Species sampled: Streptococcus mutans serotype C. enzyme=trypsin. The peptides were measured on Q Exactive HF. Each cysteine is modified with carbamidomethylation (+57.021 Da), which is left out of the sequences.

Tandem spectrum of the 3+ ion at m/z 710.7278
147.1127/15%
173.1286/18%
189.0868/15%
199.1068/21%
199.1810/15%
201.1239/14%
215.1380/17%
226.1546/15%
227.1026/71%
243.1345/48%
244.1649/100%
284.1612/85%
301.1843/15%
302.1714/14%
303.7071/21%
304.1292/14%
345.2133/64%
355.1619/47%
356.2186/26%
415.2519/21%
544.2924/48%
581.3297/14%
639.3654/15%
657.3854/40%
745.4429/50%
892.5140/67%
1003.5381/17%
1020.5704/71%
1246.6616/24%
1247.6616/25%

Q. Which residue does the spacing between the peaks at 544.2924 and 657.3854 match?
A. The gap is 113.0930, which matches leucine or isoleucine (L/I), residue mass 113.0841.

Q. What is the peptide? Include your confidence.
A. TSILEIINPEQFSSIITPK
Estimated confidence: 0.99

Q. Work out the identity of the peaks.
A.
* 244.1649 = y2
* 284.1612 = b3-H2O
* 1020.5704 = y9
* 227.1026 = int. PE
* 892.5140 = y8
* 345.2133 = y3
* 745.4429 = y7
* 243.1345 = int. LE
* 544.2924 = b5
* 355.1619 = int. PEQ
* 657.3854 = b6
* 356.2186 = int. ILE
* 1247.6616 = y11 M+1
* 1246.6616 = y11
* 415.2519 = b4
* 199.1068 = int. TP
* 173.1286 = int. SI-CO
* 1003.5381 = y9-NH3
* 215.1380 = int. IT
* 639.3654 = b6-H2O
* 147.1127 = y1
* 189.0868 = b2
* 226.1546 = y2-H2O
* 201.1239 = int. SI
* 302.1714 = b3

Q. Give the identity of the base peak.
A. Ion y2 is the peak at m/z 244.1649: the last 2 residues (PK), charge 1+.

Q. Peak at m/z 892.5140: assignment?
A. The peak at m/z 892.5140 comes from y8, that is, the last 8 residues (FSSIITPK), charge 1+.

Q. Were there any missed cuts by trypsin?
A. It has none.

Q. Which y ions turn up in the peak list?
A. y1, y2, y3, y7, y8, y9 and y11.